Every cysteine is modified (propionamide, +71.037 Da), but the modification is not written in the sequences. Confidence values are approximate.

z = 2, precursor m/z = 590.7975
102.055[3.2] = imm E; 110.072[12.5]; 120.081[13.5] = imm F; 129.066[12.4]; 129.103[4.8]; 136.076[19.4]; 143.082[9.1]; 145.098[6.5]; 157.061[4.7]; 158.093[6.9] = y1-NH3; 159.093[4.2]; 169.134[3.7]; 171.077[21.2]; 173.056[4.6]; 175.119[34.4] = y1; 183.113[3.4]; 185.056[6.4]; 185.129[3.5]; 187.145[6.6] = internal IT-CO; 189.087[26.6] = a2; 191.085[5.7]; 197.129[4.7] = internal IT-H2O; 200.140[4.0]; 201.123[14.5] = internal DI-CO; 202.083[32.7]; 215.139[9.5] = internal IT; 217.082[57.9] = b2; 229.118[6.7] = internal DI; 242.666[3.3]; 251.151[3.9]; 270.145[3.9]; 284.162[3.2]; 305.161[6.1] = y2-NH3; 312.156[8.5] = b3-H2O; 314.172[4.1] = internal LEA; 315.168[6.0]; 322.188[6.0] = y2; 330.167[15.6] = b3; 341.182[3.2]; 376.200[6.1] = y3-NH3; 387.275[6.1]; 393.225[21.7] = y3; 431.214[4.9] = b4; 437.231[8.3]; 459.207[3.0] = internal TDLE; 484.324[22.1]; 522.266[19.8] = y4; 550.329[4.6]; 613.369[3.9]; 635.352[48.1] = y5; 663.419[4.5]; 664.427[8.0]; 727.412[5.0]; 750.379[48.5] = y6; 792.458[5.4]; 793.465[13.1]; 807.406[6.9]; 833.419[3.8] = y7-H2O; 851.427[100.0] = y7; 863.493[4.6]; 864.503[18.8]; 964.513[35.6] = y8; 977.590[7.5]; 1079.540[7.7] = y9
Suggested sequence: TDITDLEAFR
Posterior probability: 99%
Mass error: +2.8 ppm; Matched intensity: 64%; Backbone bonds with an ion: 9 of 9; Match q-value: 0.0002; Precursor neutral mass: 1179.580 Da

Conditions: Enzyme used for proteolysis: trypsin. Acquired on Q Exactive.